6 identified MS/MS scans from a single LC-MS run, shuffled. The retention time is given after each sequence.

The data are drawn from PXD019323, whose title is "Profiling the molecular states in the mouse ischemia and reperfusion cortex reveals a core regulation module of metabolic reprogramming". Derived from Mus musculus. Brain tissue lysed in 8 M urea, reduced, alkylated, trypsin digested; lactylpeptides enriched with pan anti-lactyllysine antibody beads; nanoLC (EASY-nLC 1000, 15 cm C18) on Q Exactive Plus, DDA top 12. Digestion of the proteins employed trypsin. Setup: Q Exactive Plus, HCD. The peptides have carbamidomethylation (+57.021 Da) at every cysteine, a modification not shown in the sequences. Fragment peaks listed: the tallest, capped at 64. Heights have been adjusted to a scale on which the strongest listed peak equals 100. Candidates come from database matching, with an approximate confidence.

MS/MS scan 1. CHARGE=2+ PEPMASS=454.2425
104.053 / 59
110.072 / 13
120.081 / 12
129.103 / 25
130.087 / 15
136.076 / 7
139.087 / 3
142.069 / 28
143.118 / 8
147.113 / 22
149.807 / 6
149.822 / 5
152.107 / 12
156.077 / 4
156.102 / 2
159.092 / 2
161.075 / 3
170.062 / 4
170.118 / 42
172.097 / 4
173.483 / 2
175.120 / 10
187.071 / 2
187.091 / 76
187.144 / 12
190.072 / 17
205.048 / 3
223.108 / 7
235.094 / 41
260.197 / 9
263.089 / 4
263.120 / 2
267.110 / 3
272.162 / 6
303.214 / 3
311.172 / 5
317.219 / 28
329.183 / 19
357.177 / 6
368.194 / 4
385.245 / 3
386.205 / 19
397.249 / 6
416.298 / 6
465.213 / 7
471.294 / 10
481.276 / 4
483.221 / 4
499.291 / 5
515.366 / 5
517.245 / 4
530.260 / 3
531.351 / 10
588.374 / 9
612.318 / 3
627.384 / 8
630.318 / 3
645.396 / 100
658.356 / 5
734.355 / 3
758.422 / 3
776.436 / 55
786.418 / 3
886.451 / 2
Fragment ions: [(645.396, "y6"), (104.053, "immonium M"), (776.436, "y7"), (235.094, "a2"), (317.219, "y3"), (129.103, "y1-H2O"), (147.113, "y1"), (386.205, "internal GGK[hydroxyisobutyryl]G"), (329.183, "internal GGK[hydroxyisobutyryl]"), (130.087, "y1-NH3"), (531.351, "y4"), (588.374, "y5"), (260.197, "y2"), (272.162, "internal GK[hydroxyisobutyryl]"), (263.089, "b2"), (385.245, "internal K[hydroxyisobutyryl]GL")]
Peptide call: MMGGK[hydroxyisobutyryl]GLK [probable, 90%]
Recorded at 13.8 min

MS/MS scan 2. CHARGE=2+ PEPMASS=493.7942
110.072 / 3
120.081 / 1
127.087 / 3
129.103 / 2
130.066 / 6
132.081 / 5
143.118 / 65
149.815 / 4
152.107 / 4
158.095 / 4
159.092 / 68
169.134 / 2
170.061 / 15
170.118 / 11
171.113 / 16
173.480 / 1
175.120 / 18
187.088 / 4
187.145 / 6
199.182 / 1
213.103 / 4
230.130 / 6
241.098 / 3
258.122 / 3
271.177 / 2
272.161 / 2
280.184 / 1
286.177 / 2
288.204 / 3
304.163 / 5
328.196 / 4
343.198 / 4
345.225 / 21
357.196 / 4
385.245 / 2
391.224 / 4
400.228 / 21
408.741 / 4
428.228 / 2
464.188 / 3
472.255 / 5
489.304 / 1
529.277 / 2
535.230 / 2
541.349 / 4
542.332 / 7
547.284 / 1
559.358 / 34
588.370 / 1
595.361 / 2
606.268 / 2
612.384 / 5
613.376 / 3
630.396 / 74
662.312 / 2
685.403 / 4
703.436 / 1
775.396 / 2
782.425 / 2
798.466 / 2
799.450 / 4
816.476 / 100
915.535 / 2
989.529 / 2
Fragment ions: [(816.476, "y6"), (630.396, "y5"), (159.092, "immonium W"), (143.118, "a2"), (559.358, "y4"), (345.225, "y3"), (400.228, "y6-NH3++"), (175.120, "y1"), (171.113, "b2"), (542.332, "y4-NH3"), (230.130, "internal WA-CO"), (472.255, "internal WAK[hydroxyisobutyryl]"), (541.349, "y4-H2O"), (799.450, "y6-NH3"), (158.095, "y1-NH3"), (408.741, "y6++"), (328.196, "y3-NH3"), (357.196, "b3"), (343.198, "internal AK[hydroxyisobutyryl]G"), (258.122, "internal WA"), (288.204, "y2"), (385.245, "internal K[hydroxyisobutyryl]GI"), (428.228, "b4"), (286.177, "internal AK[hydroxyisobutyryl]"), (271.177, "y2-NH3"), (272.161, "internal K[hydroxyisobutyryl]G"), (529.277, "internal WAK[hydroxyisobutyryl]G"), (280.184, "y4++")]
Peptide call: AVWAK[hydroxyisobutyryl]GIR [probable, 90%]
Recorded at 23.1 min

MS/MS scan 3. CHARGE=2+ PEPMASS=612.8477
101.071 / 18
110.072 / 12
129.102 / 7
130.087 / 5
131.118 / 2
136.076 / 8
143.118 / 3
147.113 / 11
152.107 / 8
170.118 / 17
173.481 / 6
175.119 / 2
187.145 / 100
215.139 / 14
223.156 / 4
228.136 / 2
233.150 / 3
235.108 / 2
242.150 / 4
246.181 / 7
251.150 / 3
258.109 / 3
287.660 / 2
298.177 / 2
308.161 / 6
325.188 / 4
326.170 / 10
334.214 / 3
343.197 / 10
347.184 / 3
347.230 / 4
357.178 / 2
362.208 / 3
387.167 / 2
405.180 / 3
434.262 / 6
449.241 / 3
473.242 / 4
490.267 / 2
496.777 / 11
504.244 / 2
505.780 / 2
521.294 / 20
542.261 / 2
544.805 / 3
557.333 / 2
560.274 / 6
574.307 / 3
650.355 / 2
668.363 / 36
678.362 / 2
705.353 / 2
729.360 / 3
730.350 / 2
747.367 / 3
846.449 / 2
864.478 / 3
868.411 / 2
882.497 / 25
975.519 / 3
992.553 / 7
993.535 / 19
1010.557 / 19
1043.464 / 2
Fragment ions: [(187.145, "a2"), (668.363, "y6"), (882.497, "y7"), (521.294, "y5"), (1010.557, "y8"), (993.535, "y8-NH3"), (101.071, "immonium Q"), (215.139, "b2"), (147.113, "y1"), (496.777, "y8-H2O++"), (343.197, "b3"), (326.170, "b3-NH3"), (992.553, "y8-H2O"), (246.181, "y2"), (129.102, "y1-H2O"), (434.262, "y4"), (130.087, "y1-NH3"), (347.230, "y3"), (242.150, "internal LQ"), (325.188, "b3-H2O"), (449.241, "internal K[hydroxyisobutyryl]FS"), (864.478, "y7-H2O"), (362.208, "internal K[hydroxyisobutyryl]F"), (334.214, "internal K[hydroxyisobutyryl]F-CO"), (235.108, "internal FS"), (650.355, "y6-H2O"), (505.780, "y8++"), (490.267, "internal QK[hydroxyisobutyryl]F"), (557.333, "b4")]
Peptide call: TLQK[hydroxyisobutyryl]FSSTVK [probable, 90%]
Recorded at 20.2 min

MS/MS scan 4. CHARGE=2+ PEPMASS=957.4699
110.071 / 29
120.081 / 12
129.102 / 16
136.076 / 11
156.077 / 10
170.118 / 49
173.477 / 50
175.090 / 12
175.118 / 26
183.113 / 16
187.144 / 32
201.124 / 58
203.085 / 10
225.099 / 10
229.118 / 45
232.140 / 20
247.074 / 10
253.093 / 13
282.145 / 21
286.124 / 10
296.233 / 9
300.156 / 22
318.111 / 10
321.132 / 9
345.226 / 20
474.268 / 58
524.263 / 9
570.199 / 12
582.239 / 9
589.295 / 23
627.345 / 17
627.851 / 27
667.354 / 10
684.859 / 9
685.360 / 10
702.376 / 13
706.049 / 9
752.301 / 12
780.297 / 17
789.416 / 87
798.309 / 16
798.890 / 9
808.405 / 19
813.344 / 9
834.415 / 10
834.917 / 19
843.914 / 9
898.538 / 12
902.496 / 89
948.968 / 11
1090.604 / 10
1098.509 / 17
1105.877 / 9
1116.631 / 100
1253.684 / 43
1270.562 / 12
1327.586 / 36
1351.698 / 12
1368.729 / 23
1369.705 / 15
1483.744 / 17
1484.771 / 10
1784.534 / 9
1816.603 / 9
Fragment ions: [(1116.631, "y9"), (902.496, "y8"), (789.416, "y7"), (474.268, "y4"), (201.124, "a2"), (229.118, "b2"), (1253.684, "y10"), (110.071, "immonium H"), (175.118, "y1"), (589.295, "y5"), (1368.729, "y11"), (300.156, "b3"), (282.145, "b3-H2O"), (345.226, "y3"), (232.140, "y2"), (834.917, "y14-H2O++ iso1"), (1483.744, "y12"), (627.345, "y10++"), (780.297, "b7-H2O"), (798.309, "b7"), (253.093, "internal DH"), (702.376, "y6"), (175.090, "internal AM-CO"), (1351.698, "y11-NH3"), (948.968, "parent-NH3++"), (834.415, "y14-H2O++"), (225.099, "internal DH-CO"), (203.085, "internal AM"), (318.111, "internal AMD"), (685.360, "y6-NH3"), (247.074, "internal MD"), (684.859, "y11++"), (798.890, "y13-H2O++")]
Peptide call: EVAMDDHK[hydroxyisobutyryl]LSLDELGR [probable, 90%]
Recorded at 29.5 min

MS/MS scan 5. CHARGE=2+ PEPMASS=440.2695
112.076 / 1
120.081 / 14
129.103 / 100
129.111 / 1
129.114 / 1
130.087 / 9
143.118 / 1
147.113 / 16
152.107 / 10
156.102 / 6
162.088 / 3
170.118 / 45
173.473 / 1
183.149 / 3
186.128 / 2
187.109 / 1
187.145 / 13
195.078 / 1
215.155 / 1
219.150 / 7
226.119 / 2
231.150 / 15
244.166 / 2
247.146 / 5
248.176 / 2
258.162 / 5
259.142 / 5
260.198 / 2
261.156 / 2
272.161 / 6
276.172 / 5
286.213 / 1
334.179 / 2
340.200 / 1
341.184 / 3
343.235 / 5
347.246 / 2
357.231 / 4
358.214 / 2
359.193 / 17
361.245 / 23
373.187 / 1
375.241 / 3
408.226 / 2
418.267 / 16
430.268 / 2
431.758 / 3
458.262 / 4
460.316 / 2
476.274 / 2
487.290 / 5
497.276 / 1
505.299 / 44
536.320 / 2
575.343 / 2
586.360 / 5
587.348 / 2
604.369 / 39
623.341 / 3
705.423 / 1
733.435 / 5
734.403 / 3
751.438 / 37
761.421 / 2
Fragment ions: [(129.103, "y1-H2O"), (505.299, "y4"), (604.369, "y5"), (751.438, "y6"), (361.245, "y2"), (359.193, "internal SGK[hydroxyisobutyryl]"), (147.113, "y1"), (418.267, "y3"), (120.081, "immonium F"), (130.087, "y1-NH3"), (219.150, "internal FV-CO"), (272.161, "internal GK[hydroxyisobutyryl]"), (487.290, "y4-H2O"), (276.172, "b2"), (343.235, "y2-H2O"), (259.142, "b2-NH3"), (247.146, "internal FV"), (586.360, "y5-H2O"), (258.162, "b2-H2O"), (357.231, "b3-H2O"), (458.262, "internal VSGK[hydroxyisobutyryl]"), (341.184, "internal SGK[hydroxyisobutyryl]-H2O"), (431.758, "parent-NH3++"), (375.241, "b3"), (244.166, "internal GK[hydroxyisobutyryl]-CO"), (248.176, "a2"), (358.214, "b3-NH3"), (587.348, "y5-NH3"), (334.179, "internal FVS"), (347.246, "a3"), (187.109, "internal VS")]
Peptide call: KFVSGK[hydroxyisobutyryl]K [probable, 90%]
Recorded at 6.4 min

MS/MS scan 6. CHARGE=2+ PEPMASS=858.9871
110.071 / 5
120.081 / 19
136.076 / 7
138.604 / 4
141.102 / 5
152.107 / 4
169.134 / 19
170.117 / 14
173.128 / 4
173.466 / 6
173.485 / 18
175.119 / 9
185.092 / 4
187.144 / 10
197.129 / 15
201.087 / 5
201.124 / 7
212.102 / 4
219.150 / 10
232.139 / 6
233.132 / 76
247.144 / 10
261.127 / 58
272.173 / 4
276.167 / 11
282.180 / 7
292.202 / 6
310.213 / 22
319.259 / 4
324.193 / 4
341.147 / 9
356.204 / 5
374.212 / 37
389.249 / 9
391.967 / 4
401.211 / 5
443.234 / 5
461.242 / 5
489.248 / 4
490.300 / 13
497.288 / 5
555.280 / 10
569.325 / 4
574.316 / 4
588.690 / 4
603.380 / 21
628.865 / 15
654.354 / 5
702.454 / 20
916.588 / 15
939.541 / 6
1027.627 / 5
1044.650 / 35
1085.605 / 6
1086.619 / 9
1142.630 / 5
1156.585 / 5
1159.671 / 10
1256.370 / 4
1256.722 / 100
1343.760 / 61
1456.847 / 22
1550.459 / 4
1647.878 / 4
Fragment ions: [(1256.722, "y10"), (233.132, "a2"), (1343.760, "y11"), (261.127, "b2"), (374.212, "b3"), (1044.650, "y8"), (310.213, "b3-CH4SO"), (1456.847, "y12"), (603.380, "y5"), (702.454, "y6"), (197.129, "b2-CH4SO"), (916.588, "y7"), (628.865, "y10++"), (490.300, "y4"), (276.167, "y2"), (555.280, "internal PDQK[hydroxyisobutyryl]"), (1159.671, "y9"), (389.249, "y3"), (341.147, "internal PDQ"), (175.119, "y1"), (201.124, "internal LS"), (461.242, "b4"), (1027.627, "y8-NH3"), (443.234, "b4-H2O"), (356.204, "b3-H2O"), (185.092, "internal SP"), (173.128, "internal LS-CO")]
Peptide call: M[Oxidation]LLSPDQK[hydroxyisobutyryl]VLTITR [probable, 90%]
Recorded at 36.5 min